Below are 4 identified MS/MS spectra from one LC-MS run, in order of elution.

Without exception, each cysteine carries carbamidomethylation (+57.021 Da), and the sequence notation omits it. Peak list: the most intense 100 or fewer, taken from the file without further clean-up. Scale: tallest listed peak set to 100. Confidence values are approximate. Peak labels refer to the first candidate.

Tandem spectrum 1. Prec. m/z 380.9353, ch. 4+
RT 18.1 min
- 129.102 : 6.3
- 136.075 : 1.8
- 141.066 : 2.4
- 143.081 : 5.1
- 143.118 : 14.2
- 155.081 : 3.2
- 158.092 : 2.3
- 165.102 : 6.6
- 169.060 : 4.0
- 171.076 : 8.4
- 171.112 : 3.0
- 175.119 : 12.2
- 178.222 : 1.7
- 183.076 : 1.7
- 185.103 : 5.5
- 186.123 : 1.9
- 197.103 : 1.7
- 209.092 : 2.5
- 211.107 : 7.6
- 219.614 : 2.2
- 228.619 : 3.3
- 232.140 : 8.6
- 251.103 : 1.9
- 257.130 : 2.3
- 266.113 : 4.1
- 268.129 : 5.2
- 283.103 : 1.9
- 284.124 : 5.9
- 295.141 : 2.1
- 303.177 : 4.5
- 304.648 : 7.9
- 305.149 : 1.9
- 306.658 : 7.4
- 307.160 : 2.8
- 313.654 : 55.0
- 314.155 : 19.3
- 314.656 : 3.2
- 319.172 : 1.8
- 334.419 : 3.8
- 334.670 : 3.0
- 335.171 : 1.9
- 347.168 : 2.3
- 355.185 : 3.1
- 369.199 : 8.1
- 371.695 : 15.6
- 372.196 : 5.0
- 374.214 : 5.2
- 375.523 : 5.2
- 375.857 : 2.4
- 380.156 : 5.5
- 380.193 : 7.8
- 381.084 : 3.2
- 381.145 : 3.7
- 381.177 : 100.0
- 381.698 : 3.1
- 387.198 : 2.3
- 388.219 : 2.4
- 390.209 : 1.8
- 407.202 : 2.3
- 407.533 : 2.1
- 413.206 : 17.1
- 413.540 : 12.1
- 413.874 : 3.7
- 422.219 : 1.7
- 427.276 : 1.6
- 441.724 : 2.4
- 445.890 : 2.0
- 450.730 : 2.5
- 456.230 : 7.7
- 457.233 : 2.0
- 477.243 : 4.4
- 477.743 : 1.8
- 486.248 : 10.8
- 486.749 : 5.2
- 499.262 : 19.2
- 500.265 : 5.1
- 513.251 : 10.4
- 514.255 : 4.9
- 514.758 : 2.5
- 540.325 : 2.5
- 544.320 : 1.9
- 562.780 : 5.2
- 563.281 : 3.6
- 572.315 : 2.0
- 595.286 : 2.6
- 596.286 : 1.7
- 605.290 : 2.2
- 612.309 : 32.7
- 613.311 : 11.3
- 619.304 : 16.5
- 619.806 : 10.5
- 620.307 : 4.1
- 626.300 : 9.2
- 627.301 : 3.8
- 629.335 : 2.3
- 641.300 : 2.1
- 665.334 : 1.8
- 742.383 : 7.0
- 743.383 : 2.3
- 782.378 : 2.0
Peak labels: y(6)²⁺ 313.654, int. P[Oxidation]GLRGD 612.309, y(6)²⁺ iso1 314.155, y(12)³⁺ 413.206, y(12)²⁺ 619.304, int. GL-CO 143.118, y(1) 175.119, y(12)³⁺ iso1 413.540, int. P[Oxidation]GLRGD iso1 613.311, y(12)²⁺ iso1 619.806, y(5) 513.251, y(6) 626.300, y(2) 232.140, int. P[Oxidation]G 171.076, y(3) 369.199, y(6)-H2O²⁺ 304.648, y(4) 456.230, int. PP[Oxidation] 211.107, b(3) 284.124, y(3)²⁺ 185.103, y(11)³⁺ 375.523, y(11)²⁺ 562.780, int. GPP[Oxidation] 268.129, int. P[Oxidation]G-CO 143.081, y(5) iso1 514.255, y(12)²⁺ iso2 620.307, b(3)-H2O 266.113, b(2)-H2O 169.060, y(13)⁴⁺ 334.419, y(6) iso1 627.301, y(12)³⁺ iso2 413.874, y(11)²⁺ iso1 563.281, y(4)²⁺ 228.619, y(6)²⁺ iso2 314.656, int. GP 155.081, int. GL 171.112, y(13)⁴⁺ iso1 334.670, y(11)³⁺ iso1 375.857, y(5)²⁺ 257.130, y(1)-NH3 158.092, y(4)-H2O²⁺ 219.614, y(4) iso1 457.233, y(6)-H2O²⁺ iso1 305.149
Peptide call: EGPP[Oxidation]GLRGDP[Oxidation]GSHGR - fairly high
Elemental formula: C61H97N23O23
Error: -0.4 ppm
Species: Homo sapiens
Precursor neutral mass: 1519.712 Da
Order taken from the database: E1-G2, G5-D9

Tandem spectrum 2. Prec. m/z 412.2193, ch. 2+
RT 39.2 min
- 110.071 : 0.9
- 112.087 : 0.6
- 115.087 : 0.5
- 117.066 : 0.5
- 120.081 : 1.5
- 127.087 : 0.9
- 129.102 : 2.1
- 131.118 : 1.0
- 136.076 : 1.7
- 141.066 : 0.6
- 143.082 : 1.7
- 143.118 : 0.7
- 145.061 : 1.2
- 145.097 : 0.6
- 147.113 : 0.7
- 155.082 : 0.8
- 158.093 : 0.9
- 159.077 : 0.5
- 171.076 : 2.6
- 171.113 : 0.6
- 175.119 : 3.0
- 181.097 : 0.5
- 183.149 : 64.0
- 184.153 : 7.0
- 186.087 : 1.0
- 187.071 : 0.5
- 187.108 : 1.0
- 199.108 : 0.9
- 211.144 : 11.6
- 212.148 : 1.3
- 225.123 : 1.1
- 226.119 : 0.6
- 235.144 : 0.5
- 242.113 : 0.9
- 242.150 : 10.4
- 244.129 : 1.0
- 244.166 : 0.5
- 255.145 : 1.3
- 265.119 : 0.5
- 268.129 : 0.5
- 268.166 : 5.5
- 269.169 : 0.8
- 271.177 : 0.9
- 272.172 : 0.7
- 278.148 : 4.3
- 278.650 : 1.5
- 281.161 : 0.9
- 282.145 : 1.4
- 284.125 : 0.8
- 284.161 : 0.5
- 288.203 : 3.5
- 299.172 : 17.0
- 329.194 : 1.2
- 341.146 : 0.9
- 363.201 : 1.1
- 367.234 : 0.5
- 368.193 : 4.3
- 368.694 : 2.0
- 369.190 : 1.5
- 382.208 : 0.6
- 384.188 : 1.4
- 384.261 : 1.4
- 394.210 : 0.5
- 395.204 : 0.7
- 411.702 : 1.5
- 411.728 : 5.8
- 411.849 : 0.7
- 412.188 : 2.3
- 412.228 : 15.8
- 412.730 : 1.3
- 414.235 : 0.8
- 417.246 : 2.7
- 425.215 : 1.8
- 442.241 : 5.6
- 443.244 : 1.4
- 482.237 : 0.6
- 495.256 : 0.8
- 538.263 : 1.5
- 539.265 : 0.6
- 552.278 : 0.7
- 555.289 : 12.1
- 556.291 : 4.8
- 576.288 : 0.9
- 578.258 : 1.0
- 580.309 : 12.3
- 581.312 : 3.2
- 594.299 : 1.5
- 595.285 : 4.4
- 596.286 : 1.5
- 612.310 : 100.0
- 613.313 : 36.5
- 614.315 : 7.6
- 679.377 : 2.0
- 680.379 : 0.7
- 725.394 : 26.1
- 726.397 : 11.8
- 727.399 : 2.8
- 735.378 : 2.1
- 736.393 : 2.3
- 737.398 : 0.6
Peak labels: y(4) 580.309, y(2) 288.203, y(4) iso1 581.312, y(1) 175.119, y(3) 417.246, y(6) 736.393, y(5) 679.377, imm. Y 136.076, y(4)-NH3²⁺ 282.145, b(2) 145.061, b(3) 244.129, y(2)-NH3 271.177, y(1)-NH3 158.093, y(5) iso1 680.379, y(6) iso1 737.398, b(3)-H2O 226.119, imm. R-NH3 112.087, a(2) 117.066
Peptide call: SGVYELR - fairly high
Elemental formula: C36H58N10O12
Error: +0.6 ppm
Species: Homo sapiens
Precursor neutral mass: 822.424 Da
Order taken from the database: none

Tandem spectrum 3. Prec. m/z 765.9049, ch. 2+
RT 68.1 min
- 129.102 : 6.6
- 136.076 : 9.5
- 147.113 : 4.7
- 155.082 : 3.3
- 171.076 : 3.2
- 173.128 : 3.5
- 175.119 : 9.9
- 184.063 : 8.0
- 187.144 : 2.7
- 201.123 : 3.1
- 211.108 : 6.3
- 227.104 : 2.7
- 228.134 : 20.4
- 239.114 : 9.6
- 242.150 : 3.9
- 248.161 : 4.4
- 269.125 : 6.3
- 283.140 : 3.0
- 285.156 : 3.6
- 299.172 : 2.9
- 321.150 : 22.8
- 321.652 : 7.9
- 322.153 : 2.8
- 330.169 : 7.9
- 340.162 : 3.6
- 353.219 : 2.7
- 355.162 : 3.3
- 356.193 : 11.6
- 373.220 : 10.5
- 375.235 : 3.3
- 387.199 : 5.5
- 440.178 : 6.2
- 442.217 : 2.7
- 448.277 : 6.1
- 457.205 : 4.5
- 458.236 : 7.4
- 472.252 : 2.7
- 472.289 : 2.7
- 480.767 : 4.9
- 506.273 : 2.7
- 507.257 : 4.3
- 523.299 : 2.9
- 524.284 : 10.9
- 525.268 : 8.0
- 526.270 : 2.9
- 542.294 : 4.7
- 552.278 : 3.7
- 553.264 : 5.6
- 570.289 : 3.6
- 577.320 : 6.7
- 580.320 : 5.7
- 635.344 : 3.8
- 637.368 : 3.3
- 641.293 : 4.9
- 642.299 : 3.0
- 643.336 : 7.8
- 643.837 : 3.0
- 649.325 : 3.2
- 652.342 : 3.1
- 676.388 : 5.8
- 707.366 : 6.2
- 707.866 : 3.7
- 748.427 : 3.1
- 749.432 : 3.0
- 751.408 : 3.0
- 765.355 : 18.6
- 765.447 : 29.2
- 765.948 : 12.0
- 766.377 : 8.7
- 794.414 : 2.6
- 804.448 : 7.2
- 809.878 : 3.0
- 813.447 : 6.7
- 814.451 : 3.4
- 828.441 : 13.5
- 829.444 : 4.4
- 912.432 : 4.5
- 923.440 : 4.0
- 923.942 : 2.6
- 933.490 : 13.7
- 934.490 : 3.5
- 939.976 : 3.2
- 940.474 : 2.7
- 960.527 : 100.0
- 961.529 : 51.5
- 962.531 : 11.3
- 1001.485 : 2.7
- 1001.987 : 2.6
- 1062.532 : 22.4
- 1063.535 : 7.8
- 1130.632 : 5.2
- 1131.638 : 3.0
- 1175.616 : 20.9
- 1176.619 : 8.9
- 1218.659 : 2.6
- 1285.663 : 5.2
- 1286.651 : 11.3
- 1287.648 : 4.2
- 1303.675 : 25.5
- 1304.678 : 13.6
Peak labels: y(11) 1303.675, y(9) 1062.532, y(10) 1175.616, b(2) 228.134, y(8) 933.490, y(11) iso1 1304.678, b(3) 356.193, y(11)-NH3 1286.651, y(10) iso1 1176.619, int. Q[Deamidated]SL 330.169, y(11)-H2O²⁺ 643.336, y(9) iso1 1063.535, y(7) 804.448, y(5) 577.320, y(1)-H2O 129.102, b(2)-NH3 211.108, y(12)-H2O²⁺ 707.366, y(4) 448.277, y(6) 676.388, y(11)-H2O 1285.663, y(1) 147.113, y(2) 248.161, y(11)-NH3 iso1 1287.648, y(12)-H2O²⁺ iso1 707.866, y(8) iso1 934.490, y(11)²⁺ 652.342, y(11)-H2O²⁺ iso1 643.837
Peptide call: VQQLEEQVQ[Deamidated]SLTK - high
Elemental formula: C65H111N17O25
Error: +1.0 ppm
Species: Homo sapiens
Precursor neutral mass: 1529.795 Da
Order taken from the database: V1-Q2, S10-L11

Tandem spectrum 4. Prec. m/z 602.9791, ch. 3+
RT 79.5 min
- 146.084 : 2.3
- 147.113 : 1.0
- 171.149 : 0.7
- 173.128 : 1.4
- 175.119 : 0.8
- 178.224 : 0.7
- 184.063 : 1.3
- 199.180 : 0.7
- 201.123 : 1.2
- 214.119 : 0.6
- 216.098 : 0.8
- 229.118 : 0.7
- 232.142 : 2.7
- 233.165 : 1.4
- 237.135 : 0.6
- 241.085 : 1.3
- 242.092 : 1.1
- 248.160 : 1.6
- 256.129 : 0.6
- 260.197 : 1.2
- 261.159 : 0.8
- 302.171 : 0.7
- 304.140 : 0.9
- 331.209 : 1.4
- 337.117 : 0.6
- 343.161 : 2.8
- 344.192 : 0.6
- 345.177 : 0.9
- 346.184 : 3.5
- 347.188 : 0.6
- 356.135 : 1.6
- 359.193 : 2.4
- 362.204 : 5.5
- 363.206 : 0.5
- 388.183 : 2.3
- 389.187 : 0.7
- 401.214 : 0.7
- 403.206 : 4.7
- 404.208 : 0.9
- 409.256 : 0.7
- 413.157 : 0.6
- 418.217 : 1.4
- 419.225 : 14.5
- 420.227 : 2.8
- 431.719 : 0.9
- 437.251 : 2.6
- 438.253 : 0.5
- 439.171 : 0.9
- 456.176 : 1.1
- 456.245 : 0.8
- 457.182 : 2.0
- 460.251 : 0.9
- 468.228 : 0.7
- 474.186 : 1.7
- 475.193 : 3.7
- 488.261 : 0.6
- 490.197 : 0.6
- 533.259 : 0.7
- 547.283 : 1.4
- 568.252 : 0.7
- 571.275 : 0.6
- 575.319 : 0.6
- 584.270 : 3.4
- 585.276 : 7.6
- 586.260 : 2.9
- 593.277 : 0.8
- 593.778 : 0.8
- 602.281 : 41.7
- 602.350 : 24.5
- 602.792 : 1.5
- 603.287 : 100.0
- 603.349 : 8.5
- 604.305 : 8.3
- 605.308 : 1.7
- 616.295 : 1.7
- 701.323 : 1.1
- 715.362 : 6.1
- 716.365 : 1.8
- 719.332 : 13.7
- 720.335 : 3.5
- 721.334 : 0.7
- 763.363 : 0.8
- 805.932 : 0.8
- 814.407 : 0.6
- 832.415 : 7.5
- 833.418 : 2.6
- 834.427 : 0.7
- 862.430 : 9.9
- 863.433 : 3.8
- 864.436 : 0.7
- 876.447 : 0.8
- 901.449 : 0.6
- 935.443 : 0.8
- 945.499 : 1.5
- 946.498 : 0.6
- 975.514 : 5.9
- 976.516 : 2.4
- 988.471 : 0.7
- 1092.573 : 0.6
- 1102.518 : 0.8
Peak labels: y(7) 719.332, b(8) 862.430, y(8) 832.415, b(7) 715.362, b(9) 975.514, b(8) iso1 863.433, y(7) iso1 720.335, y(8) iso1 833.418, b(9) iso1 976.516, b(7) iso1 716.365, b(6) 616.295, y(9) 945.499, y(5) 547.283, y(3) 331.209, y(7)-H2O 701.323, b(8)²⁺ 431.719, y(4) 460.251, y(1) 175.119, b(8) iso2 864.436, y(7) iso2 721.334, y(8) iso2 834.427, b(9)²⁺ 488.261, y(8)-H2O 814.407, y(10) 1092.573, y(9) iso1 946.498
Peptide call: SGEKDVVFLLDGSEGVR - high
Elemental formula: C78H127N21O28
Error: -0.3 ppm
Species: Homo sapiens
Precursor neutral mass: 1805.915 Da
Order taken from the database: S1-V6, D11-G12, G15-V16

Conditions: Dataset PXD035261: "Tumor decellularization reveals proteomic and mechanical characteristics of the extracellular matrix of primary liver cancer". The analysed material came from Homo sapiens. The study characterizes the extracellular matrix of primary liver cancers (hepatocellular carcinoma and cholangiocarcinoma) by decellularizing tumor and adjacent liver tissue and profiling the matrix proteome, alongside mechanical testing. Tumor and adjacent non-tumor matrix scaffolds from patients were analyzed by label-free proteomics, some with repeat injections. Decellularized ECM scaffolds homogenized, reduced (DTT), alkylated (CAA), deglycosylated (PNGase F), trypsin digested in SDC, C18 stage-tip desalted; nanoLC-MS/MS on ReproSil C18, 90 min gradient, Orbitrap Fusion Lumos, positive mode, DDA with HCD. Proteins were cut into peptides with trypsin. How were the spectra acquired? On Orbitrap Fusion Lumos, using HCD.